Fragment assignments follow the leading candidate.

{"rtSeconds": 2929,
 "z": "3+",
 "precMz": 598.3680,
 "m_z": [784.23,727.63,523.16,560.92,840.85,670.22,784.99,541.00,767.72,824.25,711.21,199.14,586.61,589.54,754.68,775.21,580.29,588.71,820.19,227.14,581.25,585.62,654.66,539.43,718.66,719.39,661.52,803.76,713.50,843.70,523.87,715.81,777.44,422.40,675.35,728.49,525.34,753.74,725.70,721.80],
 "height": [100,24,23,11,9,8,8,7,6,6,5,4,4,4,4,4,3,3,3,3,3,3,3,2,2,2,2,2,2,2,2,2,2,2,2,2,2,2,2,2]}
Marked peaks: 585.62: y5 | 713.50: y6 +Q | 670.22: y11^2 | 727.63: y12^2 +D | 784.23: y13^2 +I | 523.16: y13^3 | 840.85: y14^2 +I | 560.92: y14^3 | 227.14: b2 +II | 541.00: b9^2 | 767.72: b13^2 | 824.25: b14^2 +L | 199.14: a2
Leading candidate: IIIDEKRPDQIIVLK
How sure: secure, 99%
PTMs: none
Elemental formula: C82H145N21O23
Theoretical neutral mass: 1792.0822 Da
Explained intensity: 73%
Bond coverage: 8 of 14
Measured neutral mass: 1792.082 Da

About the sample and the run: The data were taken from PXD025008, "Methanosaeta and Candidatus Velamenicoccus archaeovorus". Conditions of this sample: run type: fraction series; organism: Methanosaeta and Candidatus Velamenicoccus archaeovorus (enrichment culture); material: cells; medium: methanogenic medium with limonene as carbon source; fraction: gel slice 10. The enzyme used for digestion was trypsin. Spectra from LTQ Orbitrap Velos, fragmentation method CID. Fragment masses are of low resolution, good to about 0.5 m/z.